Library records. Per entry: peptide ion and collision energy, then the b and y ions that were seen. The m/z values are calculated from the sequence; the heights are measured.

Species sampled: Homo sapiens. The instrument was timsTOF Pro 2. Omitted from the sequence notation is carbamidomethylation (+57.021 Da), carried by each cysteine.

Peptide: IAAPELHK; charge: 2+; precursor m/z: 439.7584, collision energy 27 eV
284.172 23 y2
397.256 20 y3
482.261 23 b5
526.298 22 y4
623.351 100 y5
694.388 76 y6
765.425 62 y7

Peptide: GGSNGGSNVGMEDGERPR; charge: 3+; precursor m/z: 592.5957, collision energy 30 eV
373.147 9 b5
523.738 23 y9^2
573.272 37 y10^2
614.337 9 y5
673.810 71 y12^2
702.320 53 y13^2
730.831 100 y14^2

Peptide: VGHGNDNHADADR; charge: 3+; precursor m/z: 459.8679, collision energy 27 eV
294.156 56 b3
351.178 69 b4
465.220 36 b5
476.210 41 y4
542.724 73 y10^2
547.247 100 y5
639.764 97 y12^2
684.306 61 y6